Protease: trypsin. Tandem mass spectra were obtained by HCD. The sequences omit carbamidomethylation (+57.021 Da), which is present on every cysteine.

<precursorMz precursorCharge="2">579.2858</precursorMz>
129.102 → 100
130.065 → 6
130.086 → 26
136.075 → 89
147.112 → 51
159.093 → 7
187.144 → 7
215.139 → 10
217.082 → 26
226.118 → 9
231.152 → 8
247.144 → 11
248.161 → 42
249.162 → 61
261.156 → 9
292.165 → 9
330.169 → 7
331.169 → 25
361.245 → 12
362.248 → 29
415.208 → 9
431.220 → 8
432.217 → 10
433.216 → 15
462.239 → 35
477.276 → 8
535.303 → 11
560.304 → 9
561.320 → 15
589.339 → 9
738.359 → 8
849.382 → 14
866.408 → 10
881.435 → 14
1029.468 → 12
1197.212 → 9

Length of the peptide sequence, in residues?
9 amino acid residues.

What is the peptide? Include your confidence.
KYQFEPSMK
Conf.: 0.99

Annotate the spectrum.
129.102,y1-H2O
136.075,Imm-Y
147.112,y1
462.239,y4
130.086,y1-NH3
849.382,y7-NH3
1029.468,y8
866.408,y7
292.165,b2
738.359,y6